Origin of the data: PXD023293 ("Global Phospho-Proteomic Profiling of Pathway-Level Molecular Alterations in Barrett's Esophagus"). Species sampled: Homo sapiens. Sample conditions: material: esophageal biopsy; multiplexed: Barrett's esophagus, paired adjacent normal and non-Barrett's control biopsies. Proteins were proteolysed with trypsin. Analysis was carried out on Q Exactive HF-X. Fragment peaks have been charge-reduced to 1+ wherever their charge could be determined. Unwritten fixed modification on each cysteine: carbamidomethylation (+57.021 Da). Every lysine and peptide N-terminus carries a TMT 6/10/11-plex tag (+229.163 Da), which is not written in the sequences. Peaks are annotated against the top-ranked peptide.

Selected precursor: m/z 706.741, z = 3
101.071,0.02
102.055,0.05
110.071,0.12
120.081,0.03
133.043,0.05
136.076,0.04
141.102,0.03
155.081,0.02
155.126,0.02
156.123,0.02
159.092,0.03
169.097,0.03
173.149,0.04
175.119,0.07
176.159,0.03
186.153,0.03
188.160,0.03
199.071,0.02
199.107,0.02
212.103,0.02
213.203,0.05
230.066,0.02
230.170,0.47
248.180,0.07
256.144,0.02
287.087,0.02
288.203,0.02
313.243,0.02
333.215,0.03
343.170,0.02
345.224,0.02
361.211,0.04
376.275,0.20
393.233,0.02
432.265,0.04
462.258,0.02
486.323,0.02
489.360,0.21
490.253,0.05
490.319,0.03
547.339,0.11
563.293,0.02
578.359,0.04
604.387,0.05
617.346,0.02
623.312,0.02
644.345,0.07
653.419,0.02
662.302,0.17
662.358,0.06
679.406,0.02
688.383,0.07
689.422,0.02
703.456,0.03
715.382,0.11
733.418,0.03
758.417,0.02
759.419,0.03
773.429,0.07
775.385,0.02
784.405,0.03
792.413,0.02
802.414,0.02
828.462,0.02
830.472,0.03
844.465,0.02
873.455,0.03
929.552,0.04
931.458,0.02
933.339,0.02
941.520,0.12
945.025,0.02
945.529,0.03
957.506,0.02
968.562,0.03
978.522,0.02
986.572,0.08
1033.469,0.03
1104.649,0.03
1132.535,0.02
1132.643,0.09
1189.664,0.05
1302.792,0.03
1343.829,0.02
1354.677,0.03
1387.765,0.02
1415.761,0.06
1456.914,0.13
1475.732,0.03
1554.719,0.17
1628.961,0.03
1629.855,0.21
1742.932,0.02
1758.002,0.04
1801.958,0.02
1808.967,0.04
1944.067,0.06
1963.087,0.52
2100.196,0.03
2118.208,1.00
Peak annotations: {"2118.208": "precursor", "230.170": "whole tag", "1629.855": "b_11", "489.360": "y_2", "376.275": "y_1", "662.302": "b_4", "1456.914": "y_9", "1132.643": "b_6", "986.572": "y_7", "1415.761": "b_9", "1189.664": "b_7", "490.253": "b_2", "604.387": "y_3", "102.055": "Imm-E", "929.552": "y_6", "1758.002": "y_12", "361.211": "b_1", "1628.961": "y_11", "1104.649": "a_6", "703.456": "y_4", "333.215": "a_1", "968.562": "y_7-H2O", "1742.932": "b_12", "775.385": "b_5", "1387.765": "a_9", "1343.829": "y_8", "462.258": "a_2"}
Suggested sequence: MEGDLKGPEVDIK
Confidence in the match: firm
Molecular formula: C85[13C]12H163N18[15N]3O28S
Share of listed intensity explained: 51%
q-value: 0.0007
From protein: Neuroblast differentiation-associated protein AHNAK (AHNAK, Q09666)
Protein positions: 3770-3782
Taxon: Homo sapiens
Precursor neutral mass: 2117.201 Da